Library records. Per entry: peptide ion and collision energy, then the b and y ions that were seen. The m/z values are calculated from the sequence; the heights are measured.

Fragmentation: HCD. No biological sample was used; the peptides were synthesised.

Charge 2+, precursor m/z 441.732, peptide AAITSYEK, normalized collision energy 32
- picco 143.081: 29 b2
- picco 147.113: 11 y1
- picco 256.166: 4 b3
- picco 276.155: 19 y2
- picco 357.213: 1 b4
- picco 370.695: 2 y6(2+)
- picco 439.219: 19 y3
- picco 526.251: 39 y4
- picco 627.298: 100 y5
- picco 740.383: 46 y6
- picco 811.420: 13 y7

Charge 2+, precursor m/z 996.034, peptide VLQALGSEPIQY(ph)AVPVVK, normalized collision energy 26
- picco 147.113: 2 y1
- picco 213.160: 4 b2
- picco 246.181: 6 y2
- picco 341.218: 18 b3
- picco 345.250: 2 y3
- picco 412.255: 31 b4
- picco 442.302: 100 y4
- picco 525.340: 21 b5
- picco 541.371: 7 y5
- picco 582.361: 9 b6
- picco 597.320: 6 y10(2+)
- picco 612.408: 4 y6
- picco 669.393: 5 b7
- picco 790.410: 7 y14(2+)
- picco 798.436: 14 b8
- picco 825.929: 6 y15(2+)
- picco 855.438: 6 y7
- picco 889.958: 10 y16(2+)
- picco 946.500: 1 y17(2+)
- picco 983.496: 4 y8
- picco 1008.572: 2 b10
- picco 1096.580: 2 y9
- picco 1136.631: 1 b11
- picco 1193.633: 80 y10
- picco 1322.676: 9 y11
- picco 1379.661: 2 b12
- picco 1409.708: 19 y12
- picco 1450.698: 4 b13
- picco 1466.729: 52 y13
- picco 1549.766: 12 b14
- picco 1579.813: 10 y14
- picco 1650.850: 5 y15

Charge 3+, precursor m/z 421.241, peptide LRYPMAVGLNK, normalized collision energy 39
- picco 147.113: 59 y1
- picco 217.132: 3 b3(2+)
- picco 261.156: 50 y2
- picco 270.192: 53 b2
- picco 301.187: 3 y6(2+)
- picco 374.240: 9 y3
- picco 416.231: 11 b7(2+)
- picco 431.261: 54 y4
- picco 433.256: 100 b3
- picco 530.330: 21 y5
- picco 601.367: 14 y6
- picco 661.349: 35 b5
- picco 732.386: 26 b6

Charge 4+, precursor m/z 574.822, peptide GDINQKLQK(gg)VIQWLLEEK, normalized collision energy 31
- picco 147.113: 10 y1
- picco 173.056: 16 b2
- picco 276.155: 24 y2
- picco 286.140: 11 b3
- picco 400.183: 5 b4
- picco 405.198: 21 y3
- picco 518.282: 100 y4
- picco 528.241: 7 b5
- picco 619.846: 7 b10(2+)
- picco 631.366: 53 y5
- picco 633.035: 5 y14(3+)
- picco 671.049: 11 y15(3+)
- picco 676.388: 8 b11(2+)
- picco 700.401: 10 y10(2+)
- picco 740.418: 19 b12(2+)
- picco 769.420: 15 b7
- picco 817.445: 55 y6
- picco 833.457: 16 b13(2+)
- picco 885.020: 13 y13(2+)
- picco 897.479: 9 b8
- picco 945.504: 27 y7
- picco 1006.070: 5 y15(2+)
- picco 1058.588: 19 y8
- picco 1157.656: 5 y9
- picco 1238.685: 4 b10

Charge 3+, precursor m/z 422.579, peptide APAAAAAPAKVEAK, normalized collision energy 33
- picco 147.113: 20 y1
- picco 169.097: 100 b2
- picco 218.150: 50 y2
- picco 240.134: 58 b3
- picco 287.682: 3 y5(2+)
- picco 311.171: 45 b4
- picco 323.200: 1 y6(2+)
- picco 347.193: 11 y3
- picco 371.727: 97 y7(2+)
- picco 382.208: 47 b5
- picco 407.245: 27 y8(2+)
- picco 442.764: 12 y9(2+)
- picco 446.261: 26 y4
- picco 453.246: 37 b6
- picco 478.282: 25 y10(2+)
- picco 513.801: 26 y11(2+)
- picco 524.283: 5 b7
- picco 549.319: 24 y12(2+)
- picco 574.356: 20 y5
- picco 597.846: 2 y13(2+)
- picco 621.336: 3 b8
- picco 645.393: 23 y6
- picco 742.446: 94 y7
- picco 813.483: 22 y8
- picco 884.520: 17 y9
- picco 955.557: 9 y10
- picco 1026.594: 3 y11
- picco 1097.631: 2 y12

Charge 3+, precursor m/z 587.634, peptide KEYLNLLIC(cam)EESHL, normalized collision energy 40
- picco 132.102: 23 y1
- picco 211.108: 2 b3(2+)
- picco 258.145: 12 b2
- picco 269.161: 100 y2
- picco 324.671: 4 b5(2+)
- picco 356.193: 49 y3
- picco 381.213: 2 b6(2+)
- picco 387.658: 10 y6(2+)
- picco 421.208: 20 b3
- picco 444.200: 3 y7(2+)
- picco 485.235: 20 y4
- picco 534.292: 25 b4
- picco 614.278: 24 y5
- picco 648.335: 46 b5
- picco 761.419: 67 b6
- picco 774.309: 63 y6
- picco 874.503: 18 b7
- picco 887.393: 34 y7
- picco 987.587: 2 b8
- picco 1000.477: 3 y8

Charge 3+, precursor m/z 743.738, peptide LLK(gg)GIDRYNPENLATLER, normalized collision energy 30
- picco 175.119: 7 y1
- picco 227.175: 8 b2
- picco 304.162: 1 y2
- picco 417.246: 2 y3
- picco 469.313: 23 b3
- picco 518.293: 9 y4
- picco 521.780: 12 y9(2+)
- picco 526.335: 2 b4
- picco 537.309: 2 b8(2+)
- picco 589.330: 20 y5
- picco 594.330: 6 b9(2+)
- picco 639.419: 1 b5
- picco 642.857: 2 b10(2+)
- picco 702.414: 9 y6
- picco 707.378: 3 b11(2+)
- picco 738.384: 14 y12(2+)
- picco 764.399: 3 b12(2+)
- picco 795.897: 10 y13(2+)
- picco 816.457: 25 y7
- picco 820.941: 2 b13(2+)
- picco 852.439: 7 y14(2+)
- picco 880.950: 100 y15(2+)
- picco 945.500: 11 y8
- picco 1002.019: 75 y16(2+)
- picco 1042.553: 22 y9
- picco 1058.561: 9 y17(2+)
- picco 1073.610: 3 b8
- picco 1187.653: 10 b9

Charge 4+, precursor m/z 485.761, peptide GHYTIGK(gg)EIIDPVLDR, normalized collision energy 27
- picco 175.119: 16 y1
- picco 195.088: 10 b2
- picco 290.146: 9 y2
- picco 300.179: 36 y5(2+)
- picco 357.693: 3 y6(2+)
- picco 358.151: 5 b3
- picco 403.230: 100 y3
- picco 459.199: 8 b4
- picco 500.746: 4 b8(2+)
- picco 502.298: 21 y4
- picco 557.288: 16 b9(2+)
- picco 572.283: 9 b5
- picco 599.351: 35 y5
- picco 613.830: 7 b10(2+)
- picco 629.304: 7 b6
- picco 671.344: 32 b11(2+)
- picco 684.878: 6 y11(2+)
- picco 714.378: 9 y6
- picco 719.870: 7 b12(2+)
- picco 1000.485: 8 b8

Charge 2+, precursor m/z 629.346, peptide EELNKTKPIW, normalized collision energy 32
- picco 205.097: 62 y1
- picco 259.092: 100 b2
- picco 318.181: 21 y2
- picco 372.177: 12 b3
- picco 386.739: 3 y6(2+)
- picco 415.234: 73 y3
- picco 443.761: 17 y7(2+)
- picco 470.759: 5 b8(2+)
- picco 486.219: 7 b4
- picco 500.303: 35 y8(2+)
- picco 527.301: 9 b9(2+)
- picco 543.329: 26 y4
- picco 564.824: 14 y9(2+)
- picco 614.314: 6 b5
- picco 644.377: 36 y5
- picco 715.362: 18 b6
- picco 772.472: 39 y6
- picco 843.457: 17 b7
- picco 886.515: 42 y7
- picco 940.510: 4 b8
- picco 999.599: 21 y8
- picco 1053.594: 16 b9

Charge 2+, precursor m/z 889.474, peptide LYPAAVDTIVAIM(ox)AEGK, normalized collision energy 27
- picco 147.113: 1 y1
- picco 204.134: 5 y2
- picco 277.155: 6 b2
- picco 516.282: 5 b5
- picco 551.249: 5 y5
- picco 615.350: 7 b6
- picco 664.333: 5 y6
- picco 735.371: 13 y7
- picco 751.400: 100 y15(2+)
- picco 831.425: 2 b8
- picco 832.932: 13 y16(2+)
- picco 834.439: 16 y8
- picco 947.523: 6 y9
- picco 1048.571: 8 y10
- picco 1163.598: 20 y11
- picco 1262.666: 12 y12
- picco 1333.703: 9 y13
- picco 1404.740: 5 y14
- picco 1501.793: 9 y15

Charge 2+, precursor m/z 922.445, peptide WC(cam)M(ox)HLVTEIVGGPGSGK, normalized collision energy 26
- picco 147.113: 16 y1
- picco 347.117: 18 b2
- picco 445.241: 11 y5
- picco 502.262: 22 y6
- picco 559.283: 100 y7
- picco 631.212: 15 b4
- picco 658.352: 43 y8
- picco 744.296: 61 b5
- picco 749.390: 22 y15(2+)
- picco 829.405: 14 y16(2+)
- picco 843.364: 45 b6
- picco 1001.526: 71 y11
- picco 1100.595: 78 y12
- picco 1186.538: 15 b9
- picco 1213.679: 41 y13
- picco 1285.607: 36 b10
- picco 1350.738: 32 y14

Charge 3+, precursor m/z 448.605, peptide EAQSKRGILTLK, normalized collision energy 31
- picco 147.113: 84 y1
- picco 201.087: 9 b2
- picco 237.668: 2 y4(2+)
- picco 260.197: 19 y2
- picco 329.146: 3 b3
- picco 350.690: 1 b6(2+)
- picco 400.771: 18 y7(2+)
- picco 435.743: 2 b8(2+)
- picco 464.819: 22 y8(2+)
- picco 474.329: 13 y4
- picco 492.285: 2 b9(2+)
- picco 508.335: 100 y9(2+)
- picco 542.809: 5 b10(2+)
- picco 572.364: 70 y10(2+)
- picco 587.413: 2 y5
- picco 599.351: 20 b11(2+)
- picco 607.883: 34 y11(2+)
- picco 644.434: 4 y6